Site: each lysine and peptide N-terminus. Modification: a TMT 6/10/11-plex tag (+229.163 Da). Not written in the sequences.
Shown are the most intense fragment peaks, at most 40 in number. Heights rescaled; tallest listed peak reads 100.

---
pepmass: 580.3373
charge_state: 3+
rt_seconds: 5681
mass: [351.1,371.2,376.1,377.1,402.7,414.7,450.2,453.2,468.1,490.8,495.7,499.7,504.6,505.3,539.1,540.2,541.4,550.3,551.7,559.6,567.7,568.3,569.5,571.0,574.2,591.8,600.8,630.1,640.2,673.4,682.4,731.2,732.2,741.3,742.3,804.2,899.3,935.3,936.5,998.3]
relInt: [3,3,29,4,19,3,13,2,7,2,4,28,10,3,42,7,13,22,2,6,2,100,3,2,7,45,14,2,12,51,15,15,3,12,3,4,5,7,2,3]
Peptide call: ASELTPAVTTYK
How sure: 0.99
Molecular formula: C73[13C]8H133N15[15N]2O24; Monoisotopic mass: 1737.9918 Da; Precursor mass error: -1.0 ppm; Matched intensity: 66%; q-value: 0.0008; From protein: Immunoglobulin G-binding protein G (spg, P06654); Organism: Streptococcus sp.; Measured neutral mass: 1737.990 Da; Peptide ends: one end was not made by the enzyme; Residues whose order the peaks leave open: A1-L4
Ions assigned: 376.1: y1, 377.1: y1 isotope, 414.7: b6 2+, 450.2: b7 2+, 499.7: b8 2+, 504.6: y7 2+, 539.1: y2, 540.2: y2 isotope, 541.4: b9-H2O 2+, 550.3: b9 2+, 591.8: b10-H2O 2+, 600.8: b10 2+, 630.1: b4, 640.2: y3, 673.4: b11-H2O 2+, 682.4: b11 2+, 731.2: b5, 732.2: b5 isotope, 741.3: y4, 742.3: y4 isotope, 899.3: b7, 998.3: b8

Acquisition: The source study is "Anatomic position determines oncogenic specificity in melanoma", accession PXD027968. Sample species: Homo sapiens. Conditions of this sample: strain: WM3918; material: melanoma cells; genotype: CRKL overexpression; extract: anti-V5 immunoprecipitation; multiplexed groups: V5-tagged CRKL bait (6 replicates) and untagged CRKL control (5 replicates). The peptides result from digestion with trypsin. MS instrument: Orbitrap Fusion Lumos | fragmentation: CID. MS2 resolution: low (0.5 m/z tolerance).